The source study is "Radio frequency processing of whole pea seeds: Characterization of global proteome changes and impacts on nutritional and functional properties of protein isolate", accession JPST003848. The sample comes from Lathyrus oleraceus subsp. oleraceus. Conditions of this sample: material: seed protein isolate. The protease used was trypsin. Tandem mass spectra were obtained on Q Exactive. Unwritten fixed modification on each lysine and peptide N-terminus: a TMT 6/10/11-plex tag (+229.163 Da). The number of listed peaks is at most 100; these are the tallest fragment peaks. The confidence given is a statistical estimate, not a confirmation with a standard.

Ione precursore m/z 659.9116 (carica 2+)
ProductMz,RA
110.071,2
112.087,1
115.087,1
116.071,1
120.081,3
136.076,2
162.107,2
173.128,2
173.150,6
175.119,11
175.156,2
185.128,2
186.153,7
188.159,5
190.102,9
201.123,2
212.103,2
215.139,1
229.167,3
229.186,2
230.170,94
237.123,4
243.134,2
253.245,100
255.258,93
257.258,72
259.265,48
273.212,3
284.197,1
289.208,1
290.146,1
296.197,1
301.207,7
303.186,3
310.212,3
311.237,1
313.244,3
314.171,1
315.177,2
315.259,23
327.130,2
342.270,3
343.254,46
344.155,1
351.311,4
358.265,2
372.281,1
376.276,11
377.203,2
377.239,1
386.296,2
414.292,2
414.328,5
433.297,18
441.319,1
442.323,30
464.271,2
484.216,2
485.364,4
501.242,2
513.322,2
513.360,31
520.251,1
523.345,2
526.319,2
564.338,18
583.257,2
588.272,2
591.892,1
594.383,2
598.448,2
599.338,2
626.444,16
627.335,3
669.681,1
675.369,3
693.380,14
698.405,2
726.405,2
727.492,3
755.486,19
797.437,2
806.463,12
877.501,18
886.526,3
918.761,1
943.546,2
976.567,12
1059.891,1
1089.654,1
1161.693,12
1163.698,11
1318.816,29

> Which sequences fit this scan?
1. LVALEMGK (very strong)

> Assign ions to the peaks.
ion	m/z
cleaved tag	230.170
b1	343.254
b3	513.360
b2	442.323
prec	1318.816
a1	315.259
b5	755.486
y3	564.338
y2	433.297
y6	877.501
b4	626.444
y4	693.380
y7	976.567
y5	806.463
y1	376.276
a2	414.328
a3	485.364
a5	727.492
b6	886.526
y4-H2O	675.369
a4	598.448
y1-H2O	358.265
b7	943.546
int ALE	314.171
int VAL	284.197